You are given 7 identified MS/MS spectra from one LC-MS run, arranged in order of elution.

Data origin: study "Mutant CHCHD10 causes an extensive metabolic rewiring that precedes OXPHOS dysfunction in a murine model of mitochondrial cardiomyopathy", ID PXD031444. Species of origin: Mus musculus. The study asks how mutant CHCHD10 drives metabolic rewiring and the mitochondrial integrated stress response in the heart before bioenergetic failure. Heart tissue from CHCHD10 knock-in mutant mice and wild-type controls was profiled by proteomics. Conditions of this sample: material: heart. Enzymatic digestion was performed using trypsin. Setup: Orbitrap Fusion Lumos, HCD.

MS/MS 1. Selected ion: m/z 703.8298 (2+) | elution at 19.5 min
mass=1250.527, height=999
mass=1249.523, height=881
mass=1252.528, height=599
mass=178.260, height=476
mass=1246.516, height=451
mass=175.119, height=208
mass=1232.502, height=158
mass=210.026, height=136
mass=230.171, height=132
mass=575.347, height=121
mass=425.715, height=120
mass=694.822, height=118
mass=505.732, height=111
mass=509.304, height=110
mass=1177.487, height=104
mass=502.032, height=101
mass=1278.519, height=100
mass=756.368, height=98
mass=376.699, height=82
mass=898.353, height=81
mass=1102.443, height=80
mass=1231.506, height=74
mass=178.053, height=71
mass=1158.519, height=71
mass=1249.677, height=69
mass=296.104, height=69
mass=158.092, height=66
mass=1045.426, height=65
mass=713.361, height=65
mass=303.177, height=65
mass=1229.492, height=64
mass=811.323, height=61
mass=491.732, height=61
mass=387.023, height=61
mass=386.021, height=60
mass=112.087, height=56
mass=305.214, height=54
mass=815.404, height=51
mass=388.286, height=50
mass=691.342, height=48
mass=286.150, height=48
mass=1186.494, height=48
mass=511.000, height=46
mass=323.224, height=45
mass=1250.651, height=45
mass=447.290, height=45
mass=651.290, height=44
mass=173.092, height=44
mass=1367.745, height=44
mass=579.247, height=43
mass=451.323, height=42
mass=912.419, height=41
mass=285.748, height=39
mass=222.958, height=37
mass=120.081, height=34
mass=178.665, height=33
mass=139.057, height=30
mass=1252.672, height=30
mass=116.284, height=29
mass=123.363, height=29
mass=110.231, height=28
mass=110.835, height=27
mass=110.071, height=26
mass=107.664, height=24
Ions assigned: 175.119 (y1 +R), 303.177 (y3 +AG), 651.290 (y6 +SC(+57.02)T), 811.323 (y7 +C(+57.02)), 898.353 (y8 +S), 1045.426 (y9 +F), 509.304 (b2 +(+304.21)-GF), 756.368 (b4 +SC(+57.02)), 158.092 (y1-NH3), 286.150 (y3-NH3), 694.822 (precursor-H2O^2), 112.087 (imm R-NH3), 120.081 (imm F), 305.214 (tag ion)
Putative peptide: (+304.21)-GFSC(+57.02)SC(+57.02)TAGR
Est. probability: 0.90
Matched intensity: 15%
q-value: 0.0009
Organism: Mus musculus

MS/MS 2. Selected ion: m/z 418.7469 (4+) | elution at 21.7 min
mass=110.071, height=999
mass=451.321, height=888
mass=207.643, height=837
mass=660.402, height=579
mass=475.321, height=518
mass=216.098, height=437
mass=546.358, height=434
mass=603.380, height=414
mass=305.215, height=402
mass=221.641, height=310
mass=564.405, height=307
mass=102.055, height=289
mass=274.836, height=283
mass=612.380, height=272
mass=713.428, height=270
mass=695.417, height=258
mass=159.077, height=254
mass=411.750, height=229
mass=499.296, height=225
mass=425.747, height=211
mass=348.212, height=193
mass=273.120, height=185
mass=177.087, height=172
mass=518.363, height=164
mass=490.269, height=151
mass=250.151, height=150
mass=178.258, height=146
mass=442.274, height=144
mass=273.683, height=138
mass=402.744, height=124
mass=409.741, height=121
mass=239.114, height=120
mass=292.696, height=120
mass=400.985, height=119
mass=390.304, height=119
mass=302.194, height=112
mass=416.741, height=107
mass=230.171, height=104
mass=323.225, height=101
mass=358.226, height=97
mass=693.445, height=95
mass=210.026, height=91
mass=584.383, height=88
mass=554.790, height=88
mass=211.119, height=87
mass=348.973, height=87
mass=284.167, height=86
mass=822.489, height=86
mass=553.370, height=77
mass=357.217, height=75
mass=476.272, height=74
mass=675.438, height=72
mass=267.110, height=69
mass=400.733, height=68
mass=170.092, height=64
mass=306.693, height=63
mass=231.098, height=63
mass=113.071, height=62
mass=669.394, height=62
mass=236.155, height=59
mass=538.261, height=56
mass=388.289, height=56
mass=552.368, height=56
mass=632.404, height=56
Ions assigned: 451.321 (y1 +K(+304.21)), 564.405 (y2 +L), 693.445 (y3 +E), 822.489 (y4 +E), 411.750 (y4^2), 442.274 (b1 +(+304.21)-H), 221.641 (b1^2), 499.296 (b2 +G), 250.151 (b2^2), 612.380 (b3 +L), 306.693 (b3^2), 713.428 (b4 +T), 357.217 (b4^2), 425.747 (b5^2 +H), 284.167 (b5^3), 490.269 (b6^2 +E), 554.790 (b7^2 +E), 675.438 (y3-H2O), 402.744 (y4-H2O^2), 695.417 (b4-H2O), 348.212 (b4-H2O^2), 416.741 (b5-H2O^2), 584.383 (a3), 211.119 (internal-TH-CO), 239.114 (internal-TH), 267.110 (internal-HE), 102.055 (imm E), 110.071 (imm H), 305.215 (tag ion)
Putative peptide: (+304.21)-HGLTHEELK(+304.21)
Est. probability: 0.99
Matched intensity: 50%
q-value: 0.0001
Organism: Mus musculus

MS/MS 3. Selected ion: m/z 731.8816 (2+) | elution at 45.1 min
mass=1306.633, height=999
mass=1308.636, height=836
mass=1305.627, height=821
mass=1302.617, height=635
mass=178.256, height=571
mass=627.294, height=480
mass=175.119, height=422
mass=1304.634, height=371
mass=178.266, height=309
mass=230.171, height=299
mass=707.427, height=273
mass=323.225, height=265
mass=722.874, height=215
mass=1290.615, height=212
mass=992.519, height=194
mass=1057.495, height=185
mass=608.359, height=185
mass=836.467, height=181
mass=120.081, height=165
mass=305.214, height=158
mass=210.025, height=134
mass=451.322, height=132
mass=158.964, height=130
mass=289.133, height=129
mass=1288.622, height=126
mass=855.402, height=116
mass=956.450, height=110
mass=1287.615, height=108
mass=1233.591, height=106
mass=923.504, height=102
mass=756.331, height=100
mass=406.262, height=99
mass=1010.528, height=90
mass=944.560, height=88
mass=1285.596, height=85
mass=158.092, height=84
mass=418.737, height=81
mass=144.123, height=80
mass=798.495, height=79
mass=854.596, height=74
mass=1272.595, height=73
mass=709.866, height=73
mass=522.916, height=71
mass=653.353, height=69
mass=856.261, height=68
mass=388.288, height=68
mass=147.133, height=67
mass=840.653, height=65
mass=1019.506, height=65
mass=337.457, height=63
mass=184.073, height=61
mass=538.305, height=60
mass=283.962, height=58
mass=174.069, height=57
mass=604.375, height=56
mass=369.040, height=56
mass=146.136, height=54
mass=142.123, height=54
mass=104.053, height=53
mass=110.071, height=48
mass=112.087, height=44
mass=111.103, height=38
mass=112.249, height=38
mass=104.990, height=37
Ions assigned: 175.119 (y1 +R), 627.294 (y5), 756.331 (y6 +E), 855.402 (y7 +V), 956.450 (y8 +T), 1057.495 (y9 +T), 406.262 (b1 +(+304.21)-T), 608.359 (b3 +TT), 707.427 (b4 +V), 836.467 (b5 +E), 923.504 (b6 +S), 1010.528 (b7 +S), 1288.622 (b9 +FM), 158.092 (y1-NH3), 289.133 (y2-NH3), 992.519 (b7-H2O), 722.874 (precursor-H2O^2), 104.053 (imm M), 112.087 (imm R-NH3), 120.081 (imm F), 305.214 (tag ion)
Putative peptide: (+304.21)-TTTVESSFMR
Est. probability: 0.99
Matched intensity: 31%
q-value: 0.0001
Organism: Mus musculus

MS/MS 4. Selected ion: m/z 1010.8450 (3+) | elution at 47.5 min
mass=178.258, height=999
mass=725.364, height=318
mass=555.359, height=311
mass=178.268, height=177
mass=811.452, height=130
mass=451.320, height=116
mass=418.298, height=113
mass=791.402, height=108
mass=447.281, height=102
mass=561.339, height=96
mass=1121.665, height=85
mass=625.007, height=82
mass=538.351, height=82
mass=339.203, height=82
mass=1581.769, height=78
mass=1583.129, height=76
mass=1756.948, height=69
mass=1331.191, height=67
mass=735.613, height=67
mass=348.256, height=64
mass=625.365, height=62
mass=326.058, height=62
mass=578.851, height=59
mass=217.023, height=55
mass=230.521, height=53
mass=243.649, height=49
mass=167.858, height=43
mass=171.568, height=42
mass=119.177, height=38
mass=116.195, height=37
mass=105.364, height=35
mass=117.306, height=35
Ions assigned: 451.320 (y1 +K(+304.21)), 538.351 (y2 +S), 811.452 (y5 +GSE), 725.364 (y11^2), 418.298 (b1 +(+304.21)-I), 555.359 (b2 +H), 447.281 (b5^2 +PLQ), 1121.665 (b7 +ID), 561.339 (b7^2), 625.365 (b8^2 +Q), 791.402 (b11^2 +C(+57.02)GD), 339.203 (internal-PLQ)
Putative peptide: (+304.21)-IHPLQIDQC(+57.02)GDPPNNTDGSESK(+304.21)
Est. probability: 0.90
Matched intensity: 42%
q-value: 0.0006
Organism: Mus musculus

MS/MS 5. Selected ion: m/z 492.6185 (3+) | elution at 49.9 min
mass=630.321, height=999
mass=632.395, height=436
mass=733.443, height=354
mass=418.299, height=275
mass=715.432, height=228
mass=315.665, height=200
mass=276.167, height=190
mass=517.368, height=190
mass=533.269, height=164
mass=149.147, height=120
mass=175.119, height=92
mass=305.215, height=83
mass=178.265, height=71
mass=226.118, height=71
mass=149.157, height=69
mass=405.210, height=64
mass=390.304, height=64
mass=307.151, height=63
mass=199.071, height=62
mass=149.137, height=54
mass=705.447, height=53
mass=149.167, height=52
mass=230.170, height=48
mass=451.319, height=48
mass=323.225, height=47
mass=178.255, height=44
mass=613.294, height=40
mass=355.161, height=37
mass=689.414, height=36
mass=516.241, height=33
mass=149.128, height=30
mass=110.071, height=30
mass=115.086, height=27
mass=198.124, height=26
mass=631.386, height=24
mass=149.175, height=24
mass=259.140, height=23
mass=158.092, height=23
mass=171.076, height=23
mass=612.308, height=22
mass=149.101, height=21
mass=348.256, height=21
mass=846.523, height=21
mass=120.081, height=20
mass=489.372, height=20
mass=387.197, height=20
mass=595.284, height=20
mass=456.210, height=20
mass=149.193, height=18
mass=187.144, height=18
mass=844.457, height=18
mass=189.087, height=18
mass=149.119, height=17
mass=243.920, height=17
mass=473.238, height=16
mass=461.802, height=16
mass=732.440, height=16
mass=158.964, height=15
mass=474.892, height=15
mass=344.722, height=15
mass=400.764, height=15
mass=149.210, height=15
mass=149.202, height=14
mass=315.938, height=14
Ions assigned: 175.119 (y1 +R), 276.167 (y2 +T), 405.210 (y3 +E), 533.269 (y4 +Q), 630.321 (y5 +P), 315.665 (y5^2), 844.457 (y7 +TL), 418.299 (b1 +(+304.21)-L), 517.368 (b2 +V), 632.395 (b3 +D), 733.443 (b4 +T), 846.523 (b5 +L), 158.092 (y1-NH3), 259.140 (y2-NH3), 387.197 (y3-H2O), 516.241 (y4-NH3), 612.308 (y5-H2O), 613.294 (y5-NH3), 307.151 (y5-NH3^2), 715.432 (b4-H2O), 390.304 (a1), 489.372 (a2), 705.447 (a4), 198.124 (internal-PQ-CO), 226.118 (internal-PQ), 355.161 (internal-PQE), 456.210 (internal-PQET), 305.215 (tag ion)
Putative peptide: (+304.21)-LVDTLPQETR
Est. probability: 0.99
Matched intensity: 77%
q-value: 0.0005
Organism: Mus musculus

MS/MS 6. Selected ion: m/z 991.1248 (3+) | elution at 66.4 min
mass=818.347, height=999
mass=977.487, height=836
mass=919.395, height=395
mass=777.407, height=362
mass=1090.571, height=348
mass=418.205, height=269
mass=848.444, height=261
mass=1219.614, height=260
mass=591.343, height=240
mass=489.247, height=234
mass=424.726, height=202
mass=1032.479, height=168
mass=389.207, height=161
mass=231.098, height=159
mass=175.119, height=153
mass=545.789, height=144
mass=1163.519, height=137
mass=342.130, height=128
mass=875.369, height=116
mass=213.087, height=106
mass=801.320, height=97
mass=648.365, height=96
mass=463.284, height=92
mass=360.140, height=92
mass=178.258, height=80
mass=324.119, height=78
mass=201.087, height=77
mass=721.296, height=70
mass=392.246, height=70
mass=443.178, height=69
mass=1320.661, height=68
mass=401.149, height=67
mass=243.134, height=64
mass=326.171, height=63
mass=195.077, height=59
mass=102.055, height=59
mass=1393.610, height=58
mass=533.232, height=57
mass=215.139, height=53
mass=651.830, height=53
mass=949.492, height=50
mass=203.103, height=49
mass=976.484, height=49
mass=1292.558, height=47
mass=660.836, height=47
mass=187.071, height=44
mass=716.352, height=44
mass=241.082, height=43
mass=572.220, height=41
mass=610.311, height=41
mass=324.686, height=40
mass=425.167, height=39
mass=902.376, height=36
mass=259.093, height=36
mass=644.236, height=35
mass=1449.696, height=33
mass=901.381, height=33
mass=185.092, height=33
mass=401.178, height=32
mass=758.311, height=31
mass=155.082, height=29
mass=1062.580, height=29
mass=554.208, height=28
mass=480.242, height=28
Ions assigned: 175.119 (y1 +R), 418.205 (y3 +NE), 533.232 (y4 +D), 721.296 (y6 +GM), 818.347 (y7 +P), 919.395 (y8 +T), 1032.479 (y9 +L), 1163.519 (y10 +M), 1292.558 (y11 +E), 1393.610 (y12 +T), 392.246 (b1 +(+304.21)-S), 463.284 (b2 +A), 591.343 (b3 +Q), 648.365 (b4 +G), 777.407 (b5 +E), 848.444 (b6 +A), 977.487 (b7 +E), 1090.571 (b8 +I), 1219.614 (b9 +E), 1320.661 (b10 +T), 1449.696 (b11 +E), 401.178 (y3-NH3), 801.320 (y7-NH3), 901.381 (y8-H2O), 902.376 (y8-NH3), 949.492 (a7), 1062.580 (a8), 155.082 (internal-PG), 187.071 (internal-GE), 201.087 (internal-EA), 203.103 (internal-ET-CO), 213.087 (internal-ET-H2O), 215.139 (internal-LT), 231.098 (internal-ET), 241.082 (internal-EE-H2O), 243.134 (internal-EI), 259.093 (internal-EE), 342.130 (internal-ETE-H2O), 360.140 (internal-ETE), 401.149 (internal-PGMD), 644.236 (internal-PGMDNE), 102.055 (imm E)
Putative peptide: (+304.21)-SAQGEAEIETEETEMLTPGMDNER
Est. probability: 0.99
Matched intensity: 79%
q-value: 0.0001
Organism: Mus musculus

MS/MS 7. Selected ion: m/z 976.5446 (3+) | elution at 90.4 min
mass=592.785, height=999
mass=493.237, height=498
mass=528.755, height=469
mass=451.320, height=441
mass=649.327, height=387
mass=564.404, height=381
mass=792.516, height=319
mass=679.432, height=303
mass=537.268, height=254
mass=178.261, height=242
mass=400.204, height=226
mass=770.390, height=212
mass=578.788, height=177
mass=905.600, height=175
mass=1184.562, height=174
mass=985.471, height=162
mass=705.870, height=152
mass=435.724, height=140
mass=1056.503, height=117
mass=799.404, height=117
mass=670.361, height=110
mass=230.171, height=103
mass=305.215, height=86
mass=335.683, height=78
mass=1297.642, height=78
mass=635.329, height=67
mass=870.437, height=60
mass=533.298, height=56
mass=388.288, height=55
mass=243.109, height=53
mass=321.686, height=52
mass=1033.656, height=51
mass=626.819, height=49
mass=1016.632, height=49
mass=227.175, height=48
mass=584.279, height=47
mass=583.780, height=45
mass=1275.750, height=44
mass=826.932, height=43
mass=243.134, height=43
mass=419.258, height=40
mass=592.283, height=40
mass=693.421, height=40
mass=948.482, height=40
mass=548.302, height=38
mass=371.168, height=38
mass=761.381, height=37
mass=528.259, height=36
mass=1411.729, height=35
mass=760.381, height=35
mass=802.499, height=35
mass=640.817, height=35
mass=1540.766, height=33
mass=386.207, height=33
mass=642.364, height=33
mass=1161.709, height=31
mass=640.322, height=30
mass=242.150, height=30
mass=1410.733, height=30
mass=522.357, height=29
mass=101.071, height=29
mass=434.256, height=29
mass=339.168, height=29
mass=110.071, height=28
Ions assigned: 451.320 (y1 +K(+304.21)), 564.404 (y2 +L), 679.432 (y3 +D), 792.516 (y4 +L), 905.600 (y5 +L), 1033.656 (y6 +Q), 1161.709 (y7 +Q), 1275.750 (y8 +N), 419.258 (b1 +(+304.21)-N), 533.298 (b3 +GG), 670.361 (b4 +H), 335.683 (b4^2), 799.404 (b5 +E), 400.204 (b5^2), 870.437 (b6 +A), 435.724 (b6^2), 985.471 (b7 +D), 493.237 (b7^2), 1056.503 (b8 +A), 528.755 (b8^2), 1184.562 (b9 +Q), 592.785 (b9^2), 1297.642 (b10 +I), 649.327 (b10^2), 1410.733 (b11 +L), 705.870 (b11^2), 770.390 (b12^2 +E), 826.932 (b13^2 +L), 1016.632 (y6-NH3), 583.780 (b9-H2O^2), 640.322 (b10-H2O^2), 640.817 (b10-NH3^2), 761.381 (b12-H2O^2), 642.364 (a4), 227.175 (internal-IL), 242.150 (internal-QI), 243.109 (internal-NQ), 243.134 (internal-LE), 371.168 (internal-NQQ), 101.071 (imm Q), 110.071 (imm H), 305.215 (tag ion), 584.279 (b9-H2O^2 isotope), 1411.729 (b11 isotope)
Putative peptide: (+304.21)-NGGHEADAQILELNQQLLDLK(+304.21)
Est. probability: 0.99
Matched intensity: 82%
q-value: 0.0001
Organism: Mus musculus